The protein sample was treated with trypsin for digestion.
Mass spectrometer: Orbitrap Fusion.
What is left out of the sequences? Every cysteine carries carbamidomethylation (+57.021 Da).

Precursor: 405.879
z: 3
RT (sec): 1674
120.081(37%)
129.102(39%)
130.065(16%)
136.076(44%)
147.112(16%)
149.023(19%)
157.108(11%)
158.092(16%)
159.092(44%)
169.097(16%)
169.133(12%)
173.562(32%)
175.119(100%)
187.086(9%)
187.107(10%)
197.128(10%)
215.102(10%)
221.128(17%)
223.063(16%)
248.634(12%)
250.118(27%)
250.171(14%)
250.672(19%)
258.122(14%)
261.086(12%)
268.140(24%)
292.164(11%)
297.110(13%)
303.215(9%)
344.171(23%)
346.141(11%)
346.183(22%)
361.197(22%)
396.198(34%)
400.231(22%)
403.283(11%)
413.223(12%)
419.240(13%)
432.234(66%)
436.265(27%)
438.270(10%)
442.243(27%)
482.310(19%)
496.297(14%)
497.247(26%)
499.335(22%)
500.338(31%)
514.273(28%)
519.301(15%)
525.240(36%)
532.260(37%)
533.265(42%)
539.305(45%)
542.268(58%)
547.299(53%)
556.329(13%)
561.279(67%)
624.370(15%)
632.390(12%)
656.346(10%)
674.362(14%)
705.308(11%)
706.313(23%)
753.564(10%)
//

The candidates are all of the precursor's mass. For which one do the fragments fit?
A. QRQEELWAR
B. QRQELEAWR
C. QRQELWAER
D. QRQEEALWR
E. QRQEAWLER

Candidate B, QRQELEAWR.

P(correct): 99%
Peak labels:
175.119 → y1
561.279 → y4
432.234 → y3
542.268 → b4
159.092 → imm. W
525.240 → b4-NH3
396.198 → b3-NH3
514.273 → a4
268.140 → b2-NH3
344.171 → y2-NH3
361.197 → y2
158.092 → y1-NH3
674.362 → y5
413.223 → b3
157.108 → y1-H2O
656.346 → y5-H2O